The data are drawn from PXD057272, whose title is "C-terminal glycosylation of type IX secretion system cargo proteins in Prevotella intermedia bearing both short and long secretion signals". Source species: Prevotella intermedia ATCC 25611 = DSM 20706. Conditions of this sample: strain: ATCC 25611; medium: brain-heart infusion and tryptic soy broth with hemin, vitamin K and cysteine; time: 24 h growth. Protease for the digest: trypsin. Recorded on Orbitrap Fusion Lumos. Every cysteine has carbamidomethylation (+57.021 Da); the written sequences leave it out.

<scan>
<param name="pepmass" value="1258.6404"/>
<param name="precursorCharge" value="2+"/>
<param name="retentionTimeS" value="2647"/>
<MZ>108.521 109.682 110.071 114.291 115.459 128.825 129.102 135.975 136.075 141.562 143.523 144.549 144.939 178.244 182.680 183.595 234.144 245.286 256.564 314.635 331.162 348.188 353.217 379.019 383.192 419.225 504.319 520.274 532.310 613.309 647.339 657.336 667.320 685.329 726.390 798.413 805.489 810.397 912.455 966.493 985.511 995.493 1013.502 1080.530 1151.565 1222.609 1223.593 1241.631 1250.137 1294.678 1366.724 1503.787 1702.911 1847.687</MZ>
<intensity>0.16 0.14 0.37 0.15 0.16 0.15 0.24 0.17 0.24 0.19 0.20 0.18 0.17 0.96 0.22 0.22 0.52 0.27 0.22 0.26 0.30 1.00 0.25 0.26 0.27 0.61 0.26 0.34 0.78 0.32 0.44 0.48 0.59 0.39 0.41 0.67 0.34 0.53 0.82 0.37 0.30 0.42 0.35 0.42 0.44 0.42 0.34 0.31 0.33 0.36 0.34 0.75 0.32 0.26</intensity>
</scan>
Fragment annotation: 110.071 [Imm-H] | 129.102 [y(1)-H2O] | 136.075 [Imm-Y] | 234.144 [y(2)] | 331.162 [y(3)-NH3] | 348.188 [y(3)] | 353.217 [internal PALA] | 383.192 [b(4)-H2O] | 419.225 [y(4)] | 532.310 [y(5)] | 647.339 [y(6)] | 657.336 [a(6)] | 667.320 [b(6)-H2O] | 685.329 [b(6)] | 798.413 [b(7)] | 810.397 [y(7)] | 912.455 [b(8)] | 966.493 [y(9)] | 985.511 [a(9)] | 995.493 [b(9)-H2O] | 1013.502 [b(9)] | 1080.530 [y(10)] | 1151.565 [y(11)] | 1222.609 [y(12)] | 1250.137 [p-NH3^2] | 1294.678 [b(12)] | 1503.787 [y(15)]
Peptide matches:
  TPTTFHLNTPALAANGVYDLANSK (very high)
Mods: none
Explained intensity: 63%
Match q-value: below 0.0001
Order taken from the database: T1-H6, P10-L12, G16-V17, S23-K24